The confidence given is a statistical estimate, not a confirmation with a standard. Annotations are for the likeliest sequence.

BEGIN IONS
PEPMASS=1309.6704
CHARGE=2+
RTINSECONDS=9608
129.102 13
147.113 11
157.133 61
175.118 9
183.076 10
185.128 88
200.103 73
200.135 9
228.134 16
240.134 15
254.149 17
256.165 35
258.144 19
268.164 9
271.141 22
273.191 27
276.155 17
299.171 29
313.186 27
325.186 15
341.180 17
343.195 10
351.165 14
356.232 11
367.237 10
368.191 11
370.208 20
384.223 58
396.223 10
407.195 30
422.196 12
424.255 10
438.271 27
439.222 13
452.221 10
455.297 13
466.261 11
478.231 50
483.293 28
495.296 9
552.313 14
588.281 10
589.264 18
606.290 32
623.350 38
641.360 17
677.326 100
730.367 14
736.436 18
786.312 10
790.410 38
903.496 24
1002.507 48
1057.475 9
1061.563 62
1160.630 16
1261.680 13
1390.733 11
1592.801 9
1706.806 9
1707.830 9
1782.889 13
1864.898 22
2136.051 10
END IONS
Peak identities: 147.11 (y1 +K), 276.16 (y2 +E), 407.20 (y3 +M), 478.23 (y4 +A), 606.29 (y5 +Q), 677.33 (y6 +A), 790.41 (y7 +I), 903.50 (y8 +L), 1061.56 (y10 +GT), 1160.63 (y11 +V), 1261.68 (y12 +T), 1390.73 (y13 +E), 1864.90 (y18), 2136.05 (y21 +GTI), 185.13 (b2 +AI), 256.17 (b3 +A), 384.22 (b4 +Q), 483.29 (b5 +V), 641.36 (b7 +GT), 129.10 (y1-H2O), 258.14 (y2-H2O), 588.28 (y5-H2O), 589.26 (y5-NH3), 466.26 (b5-NH3), 623.35 (b7-H2O), 736.44 (b8-H2O), 157.13 (a2), 455.30 (a5), 200.10 (int. AQ), 228.13 (int. QV), 271.14 (int. AQA), 299.17 (int. AQV), 313.19 (int. IAQ)
Best hit: AIAQVGTISANSDETVGTLIAQAMEK
ID confidence: almost certain
Elemental formula: C110H188N30O41S
Protein: Chaperonin GroEL (groEL, B4EXE2)
Measured neutral mass: 2617.326 Da

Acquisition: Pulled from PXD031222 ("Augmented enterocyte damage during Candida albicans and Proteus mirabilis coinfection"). Species listed for the study: Candida albicans and Proteus mirabilis HI4320. Experimental condition: strain: HI4320; medium: KBM cell culture medium; treatment: none (unconditioned medium); time: 5 h. Cleaved with trypsin. The mass spectrometer was Q Exactive HF.